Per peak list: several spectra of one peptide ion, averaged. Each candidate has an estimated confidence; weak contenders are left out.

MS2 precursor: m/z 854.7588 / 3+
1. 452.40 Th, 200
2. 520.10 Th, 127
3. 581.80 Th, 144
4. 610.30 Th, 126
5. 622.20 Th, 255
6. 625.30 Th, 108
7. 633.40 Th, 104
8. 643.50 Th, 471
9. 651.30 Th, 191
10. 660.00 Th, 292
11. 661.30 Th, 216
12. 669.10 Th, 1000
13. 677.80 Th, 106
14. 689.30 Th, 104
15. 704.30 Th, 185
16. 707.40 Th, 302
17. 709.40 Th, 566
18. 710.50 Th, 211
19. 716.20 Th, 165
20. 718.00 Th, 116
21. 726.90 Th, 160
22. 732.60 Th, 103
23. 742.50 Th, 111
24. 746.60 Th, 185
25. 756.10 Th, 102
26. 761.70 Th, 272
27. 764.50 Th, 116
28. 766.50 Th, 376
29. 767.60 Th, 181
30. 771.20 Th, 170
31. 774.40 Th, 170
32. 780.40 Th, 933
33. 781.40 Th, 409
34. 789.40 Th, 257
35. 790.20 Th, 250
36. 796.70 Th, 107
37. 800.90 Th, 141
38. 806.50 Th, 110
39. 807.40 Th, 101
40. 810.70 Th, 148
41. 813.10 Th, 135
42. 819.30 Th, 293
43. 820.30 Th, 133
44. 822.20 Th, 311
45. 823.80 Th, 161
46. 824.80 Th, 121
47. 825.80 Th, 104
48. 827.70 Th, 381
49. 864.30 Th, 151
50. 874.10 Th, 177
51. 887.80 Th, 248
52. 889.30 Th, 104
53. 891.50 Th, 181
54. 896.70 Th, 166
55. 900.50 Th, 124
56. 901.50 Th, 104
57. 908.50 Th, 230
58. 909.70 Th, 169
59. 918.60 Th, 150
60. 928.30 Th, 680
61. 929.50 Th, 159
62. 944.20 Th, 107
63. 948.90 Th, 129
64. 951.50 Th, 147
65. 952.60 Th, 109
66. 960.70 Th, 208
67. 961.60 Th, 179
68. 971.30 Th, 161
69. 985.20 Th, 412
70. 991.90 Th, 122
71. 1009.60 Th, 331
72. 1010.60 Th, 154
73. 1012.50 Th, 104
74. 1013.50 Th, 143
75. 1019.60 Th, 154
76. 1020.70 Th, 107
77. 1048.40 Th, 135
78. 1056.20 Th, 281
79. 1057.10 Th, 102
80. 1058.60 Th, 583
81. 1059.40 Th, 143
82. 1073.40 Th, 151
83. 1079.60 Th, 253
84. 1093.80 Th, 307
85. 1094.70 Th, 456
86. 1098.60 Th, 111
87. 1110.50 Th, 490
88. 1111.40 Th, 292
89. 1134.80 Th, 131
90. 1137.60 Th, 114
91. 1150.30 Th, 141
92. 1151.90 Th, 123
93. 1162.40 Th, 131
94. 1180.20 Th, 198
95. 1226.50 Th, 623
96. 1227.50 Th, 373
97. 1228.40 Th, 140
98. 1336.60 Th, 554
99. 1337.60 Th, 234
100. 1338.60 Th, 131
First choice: FDLAM[+15.9949]LKPFM[+15.9949]PETTQASGIFTGK (prob. 99%)
Molecular formula: C116H180N26O35S2
Monoisotopic mass: 2561.2546 Da
Explained intensity: 48%
Protein: Translocation and assembly module subunit TamB (tamB, P39321)
Location: 734-756
Protein's organism: Escherichia coli
Order taken from the database: F1-L3, P8-F9, P11-E12, G18-I19, F20-T21, G22-K23
Interpreted peaks: 452.40 y_4+, 622.20 y_6+, 669.10 y_13++, 689.30 b_6-H2O+, 707.40 b_6+, 709.40 y_7+, 710.50 y_7+ 13C, 726.90 b_12++, 742.50 y_14++, 780.40 y_8+, 781.40 y_8+ 13C, 827.70 b_14++, 864.30 y_16++, 908.50 y_9+, 928.30 y_17++, 985.20 y_18++, 1009.60 y_10+, 1010.60 y_10+ 13C, 1056.20 b_19++, 1058.60 y_19++, 1079.60 b_9+, 1093.80 y_20++, 1110.50 y_11+, 1111.40 y_11+ 13C, 1180.20 b_21++, 1226.50 b_10+, 1227.50 b_10+ 13C, 1336.60 y_13+, 1337.60 y_13+ 13C

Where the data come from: Source organism: Escherichia coli. These are CID spectra. MS2 resolution: low (0.5 m/z tolerance).